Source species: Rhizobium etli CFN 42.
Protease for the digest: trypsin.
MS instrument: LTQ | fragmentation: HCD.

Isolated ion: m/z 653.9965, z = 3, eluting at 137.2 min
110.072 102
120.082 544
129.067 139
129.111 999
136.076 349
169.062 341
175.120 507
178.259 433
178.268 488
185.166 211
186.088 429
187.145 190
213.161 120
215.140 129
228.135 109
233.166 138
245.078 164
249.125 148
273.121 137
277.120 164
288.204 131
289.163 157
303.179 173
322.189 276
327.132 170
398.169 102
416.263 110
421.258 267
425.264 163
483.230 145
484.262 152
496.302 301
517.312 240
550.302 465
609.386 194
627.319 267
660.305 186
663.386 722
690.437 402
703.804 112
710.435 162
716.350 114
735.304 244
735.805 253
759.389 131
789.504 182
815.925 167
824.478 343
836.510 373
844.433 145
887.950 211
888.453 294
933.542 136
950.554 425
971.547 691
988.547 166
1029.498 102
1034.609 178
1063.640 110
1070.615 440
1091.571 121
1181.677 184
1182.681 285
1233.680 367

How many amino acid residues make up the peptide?
Its length is 18 residues.

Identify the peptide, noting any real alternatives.
1. GQSGPNDAYVFNTLAHLR [99%]

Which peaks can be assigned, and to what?
y8 = 971.547 | Imm-F = 120.082 | y1 = 175.120 | y9 = 1070.615 | b2 = 186.088 | y10 = 1233.680 | Imm-Y = 136.076 | y7 = 824.478 | b2-NH3 = 169.062 | y4 = 496.302 | y16 2+ iso1 = 888.453 | internal LAH = 322.189 | y16 2+ = 887.950 | y5 = 609.386 | internal PNDAYV = 660.305 | internal PND = 327.132 | y14 2+ = 815.925 | y3 = 425.264 | y6 = 710.435 | y15 2+ = 844.433 | b3 = 273.121 | y2 = 288.204 | internal PNDA = 398.169 | Imm-H = 110.072

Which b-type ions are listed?
b2 and b3.

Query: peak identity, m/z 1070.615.
The peak at m/z 1070.615 comes from y9, that is, the last 9 residues (VFNTLAHLR), charge 1+.

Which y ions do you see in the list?
y1, y2, y3, y4, y5, y6, y7, y8, y9, y10, y14, y15 and y16.

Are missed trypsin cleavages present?
No missed sites.